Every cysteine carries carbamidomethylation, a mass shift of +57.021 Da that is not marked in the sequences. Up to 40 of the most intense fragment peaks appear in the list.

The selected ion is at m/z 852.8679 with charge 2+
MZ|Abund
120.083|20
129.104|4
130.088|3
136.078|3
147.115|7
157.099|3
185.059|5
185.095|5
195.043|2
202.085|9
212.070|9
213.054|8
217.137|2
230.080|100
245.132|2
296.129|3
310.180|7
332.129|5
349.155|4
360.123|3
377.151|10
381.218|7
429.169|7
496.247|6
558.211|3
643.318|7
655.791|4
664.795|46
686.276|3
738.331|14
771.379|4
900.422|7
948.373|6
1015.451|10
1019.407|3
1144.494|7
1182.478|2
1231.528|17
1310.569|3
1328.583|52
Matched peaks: {"imm F": 120.083, "y1-H2O": 129.104, "y1-NH3": 130.088, "imm Y": 136.078, "y1": 147.115, "internal PS-CO": 157.099, "internal PS": 185.095, "a2": 202.085, "b2-H2O": 212.070, "b2-NH3": 213.054, "internal FP-CO": 217.137, "b2": 230.080, "internal FP": 245.132, "y2": 310.180, "a3": 349.155, "b3-NH3": 360.123, "b3": 377.151, "y3": 381.218, "internal PSED": 429.169, "y4": 496.247, "internal PSEDE": 558.211, "y5": 643.318, "y11-H2O++": 655.791, "y11++": 664.795, "internal PSEDEQ": 686.276, "y12++": 738.331, "y6": 771.379, "y7": 900.422, "y8": 1015.451, "y9": 1144.494, "y10": 1231.528, "y11-H2O": 1310.569, "y11": 1328.583}
Top hit: DNFPSEDEQFDAYK (very high, 99%)
Monoisotopic mass: 1703.6951 Da; Explained intensity: 94%; Cleavages seen: 12 of 13; Order taken from the database: D1-N2

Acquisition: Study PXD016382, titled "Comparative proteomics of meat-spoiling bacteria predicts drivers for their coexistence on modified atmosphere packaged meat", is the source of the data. The sample: material: bacterial cells; medium: meat simulation medium; time: exponential growth phase. The digestion used trypsin. MS instrument: Q Exactive HF-X | fragmentation: HCD.